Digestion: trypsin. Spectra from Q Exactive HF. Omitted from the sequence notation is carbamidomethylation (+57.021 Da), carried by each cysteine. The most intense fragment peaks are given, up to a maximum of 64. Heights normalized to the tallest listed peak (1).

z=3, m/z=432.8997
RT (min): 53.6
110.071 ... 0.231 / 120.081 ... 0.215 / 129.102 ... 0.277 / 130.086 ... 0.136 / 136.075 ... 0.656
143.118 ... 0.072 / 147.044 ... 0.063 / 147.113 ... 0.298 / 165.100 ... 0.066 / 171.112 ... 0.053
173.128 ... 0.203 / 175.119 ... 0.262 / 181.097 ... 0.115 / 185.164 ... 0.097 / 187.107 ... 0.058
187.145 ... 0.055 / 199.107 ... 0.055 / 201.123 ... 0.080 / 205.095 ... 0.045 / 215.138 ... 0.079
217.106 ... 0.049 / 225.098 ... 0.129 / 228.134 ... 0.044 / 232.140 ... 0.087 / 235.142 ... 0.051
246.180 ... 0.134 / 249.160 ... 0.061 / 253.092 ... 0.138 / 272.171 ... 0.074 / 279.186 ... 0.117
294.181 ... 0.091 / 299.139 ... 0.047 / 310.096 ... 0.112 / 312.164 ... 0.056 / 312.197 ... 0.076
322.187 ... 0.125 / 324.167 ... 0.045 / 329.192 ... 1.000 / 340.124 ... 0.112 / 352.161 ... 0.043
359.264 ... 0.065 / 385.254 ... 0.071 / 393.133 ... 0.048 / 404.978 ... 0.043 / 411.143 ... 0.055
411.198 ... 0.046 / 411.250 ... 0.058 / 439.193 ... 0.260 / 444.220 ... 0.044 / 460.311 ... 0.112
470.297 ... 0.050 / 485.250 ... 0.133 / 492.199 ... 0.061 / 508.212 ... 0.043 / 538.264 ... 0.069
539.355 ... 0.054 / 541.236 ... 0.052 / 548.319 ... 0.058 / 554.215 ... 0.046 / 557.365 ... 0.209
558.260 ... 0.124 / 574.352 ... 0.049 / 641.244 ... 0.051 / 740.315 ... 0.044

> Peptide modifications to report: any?
No, nothing to report.

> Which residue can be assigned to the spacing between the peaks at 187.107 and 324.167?
Subtraction gives 137.060, which matches the residue mass of histidine (H) (137.059).

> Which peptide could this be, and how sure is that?
VSHDVSDPTLVK
How sure: firm, 99%

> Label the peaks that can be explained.
y(1) (147.11) | y(2) (246.18) | y(3) (359.26) | y(4) (460.31) | y(5) (557.37) | y(5)^2 (279.19) | b(2) (187.11) | b(3) (324.17) | b(4) (439.19) | b(5) (538.26) | b(7) (740.32) | y(1)-H2O (129.10) | y(1)-NH3 (130.09) | y(5)-H2O (539.36) | a(4) (411.20) | int. SHD (340.12) | int. HDV (352.16) | immonium H (110.07)

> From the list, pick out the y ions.
y1, y2, y3, y4 and y5.